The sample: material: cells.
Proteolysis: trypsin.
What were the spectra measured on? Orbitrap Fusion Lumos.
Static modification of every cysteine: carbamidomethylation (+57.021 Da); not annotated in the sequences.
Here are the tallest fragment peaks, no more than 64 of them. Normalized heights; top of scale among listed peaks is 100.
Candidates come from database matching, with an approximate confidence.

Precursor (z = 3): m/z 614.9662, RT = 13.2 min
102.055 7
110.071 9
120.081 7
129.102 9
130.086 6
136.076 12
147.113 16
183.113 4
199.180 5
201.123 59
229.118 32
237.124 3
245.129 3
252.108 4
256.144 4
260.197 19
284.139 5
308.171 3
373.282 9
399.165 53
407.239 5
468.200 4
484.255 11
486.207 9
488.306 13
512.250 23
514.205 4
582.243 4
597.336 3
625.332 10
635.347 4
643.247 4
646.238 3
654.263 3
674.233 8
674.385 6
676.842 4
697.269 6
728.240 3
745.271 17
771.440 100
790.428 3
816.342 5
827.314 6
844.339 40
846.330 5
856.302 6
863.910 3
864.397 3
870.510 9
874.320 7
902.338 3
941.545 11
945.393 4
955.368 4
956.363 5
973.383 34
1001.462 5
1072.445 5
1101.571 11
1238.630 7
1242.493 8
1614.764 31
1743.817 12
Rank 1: VEFDNHCAVPWDILK [99%]
PTMs: only the fixed ones | Formula: C84H123N21O24S | Calculated mass: 1841.8771 Da | Mass error: -0.2 ppm | Matched intensity: 73% | Bonds covered: 13 of 14 | Neutral mass: 1841.877 Da | Stretches of unproven order: F3-D4
What each peak is: y6 771.440; a2 201.123; int(PWD) 399.165; b8 973.383; b2 229.118; y13 1614.764; int(PWDI) 512.250; y2 260.197; y1 147.113; y4 488.306; y14 1743.817; y8 941.545; y9 1101.571; int(PWDIL) 625.332; immonium H 110.071; y1-H2O 129.102; y7 870.510; y3 373.282; y10 1238.630; immonium F 120.081; immonium E 102.055; y1-NH3 130.086; y5 674.385; b8-NH3 956.363; int(PW) 284.139; b9 1072.445; int(FDNH) 514.205; a8 945.393; b8-H2O 955.368; int(HCAV) 468.200; int(NH) 252.108; int(PW-CO) 256.144; y11²⁺ 676.842; b7 902.338